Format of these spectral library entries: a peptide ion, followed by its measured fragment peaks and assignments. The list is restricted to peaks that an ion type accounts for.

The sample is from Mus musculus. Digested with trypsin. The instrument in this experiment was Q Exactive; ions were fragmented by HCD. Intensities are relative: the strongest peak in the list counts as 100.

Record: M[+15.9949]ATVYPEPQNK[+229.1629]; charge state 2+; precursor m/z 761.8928
136.076:15 imm. Y|155.082:15 b2-CH4SO|173.128:6 TV-CO internal|191.085:20 a2|199.108:7 PE-CO internal|201.124:8 TV internal|
219.080:70 b2|226.119:7 PQ internal|227.103:8 PE internal|230.171:37 intact tag|256.129:6 b3-CH4SO|302.117:63 b3-H2O|
320.128:19 b3|376.276:17 y1|391.201:5 a4|401.186:23 b4-H2O|419.195:5 b4|490.320:23 y2|
518.261:5 b5-CH4SO|618.378:8 y3|698.404:6 y4-NH3|715.431:100 y4|826.463:4 y5-H2O|844.473:5 y5|
924.494:5 y6-NH3|941.526:64 y6|1104.590:17 y7
Conf.: 0.99

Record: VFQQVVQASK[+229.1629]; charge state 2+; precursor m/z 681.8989
101.070:47 imm. Q|120.080:49 imm. F|171.147:5 VV-CO internal|199.144:5 VV internal|200.137:13 QV-CO internal|219.149:40 a2|
228.134:23 QV internal|230.170:61 intact tag|247.144:30 b2|257.124:45 QQ internal|276.134:39 FQ internal|327.202:12 QVV internal|
356.192:11 QQV internal|375.202:31 b3|376.275:42 y1|404.192:23 FQQ internal|463.307:75 y2|486.234:6 b4-NH3|
503.260:23 b4|534.344:84 y3|549.825:6 y8-H2O++|602.329:7 b5|644.391:13 y4-H2O|645.376:27 y4-NH3|
662.402:71 y4|761.470:100 y5|860.538:30 y6|971.570:8 y7-NH3|988.593:13 y7
Conf.: 0.99

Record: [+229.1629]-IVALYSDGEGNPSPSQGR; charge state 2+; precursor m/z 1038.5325
112.087:3 imm. R-NH3|158.092:4 y1-NH3|175.119:11 y1|185.092:4 PS internal|230.170:100 intact tag|232.140:6 y2|
295.139:4 PSQ-H2O internal|313.150:4 PSQ internal|315.259:44 a1|343.254:74 b1|414.327:7 a2|442.322:56 b2|
485.363:6 a3|513.359:70 b3|527.256:11 y5-NH3|544.283:15 y5|598.448:7 a4|626.442:41 b4|
711.341:8 y7-NH3|728.367:26 y7|789.506:17 b5|825.382:5 y8-NH3|842.410:3 y8|876.536:4 b6|
899.431:24 y9|991.564:18 b7|1029.523:4 precursor-H2O++|1085.494:64 y11|1177.628:6 b9|1200.521:6 y12|
1234.648:4 b10|1287.552:19 y13|1348.691:11 b11|1450.616:25 y14|1563.698:15 y15|1634.737:23 y16|
1733.806:27 y17
Conf.: 0.99